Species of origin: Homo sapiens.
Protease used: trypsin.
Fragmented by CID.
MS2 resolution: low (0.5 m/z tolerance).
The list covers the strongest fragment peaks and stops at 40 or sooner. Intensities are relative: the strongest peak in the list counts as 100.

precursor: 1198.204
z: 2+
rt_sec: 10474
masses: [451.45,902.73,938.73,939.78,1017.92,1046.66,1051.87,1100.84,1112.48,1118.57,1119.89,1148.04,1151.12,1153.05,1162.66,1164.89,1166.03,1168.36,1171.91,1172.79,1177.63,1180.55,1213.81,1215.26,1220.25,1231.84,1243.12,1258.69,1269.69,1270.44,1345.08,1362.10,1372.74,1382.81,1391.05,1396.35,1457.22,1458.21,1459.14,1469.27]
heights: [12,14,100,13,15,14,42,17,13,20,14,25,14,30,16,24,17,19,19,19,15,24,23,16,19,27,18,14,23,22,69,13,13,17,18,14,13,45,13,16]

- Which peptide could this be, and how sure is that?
  [+304.2071]-ILEEIDTLILPENFK[+304.2071]
Posterior probability: 99%

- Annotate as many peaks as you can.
  - y1, 451.45
- b5, 902.73
- y5, 938.73
- y5 iso1, 939.78
- b6, 1017.92
- y6, 1051.87
- b7-H2O, 1100.84
- y7, 1164.89
- y7 iso1, 1166.03
- b8-H2O, 1213.81
- b8, 1231.84
- b9, 1345.08
- b10, 1458.21
- b10 iso1, 1459.14

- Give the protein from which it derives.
  BAG family molecular chaperone regulator 1 (BAG1, Q99933), residues 288 to 302.

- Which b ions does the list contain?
  b5, b6, b8, b9 and b10.

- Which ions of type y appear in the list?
  y1, y5, y6 and y7.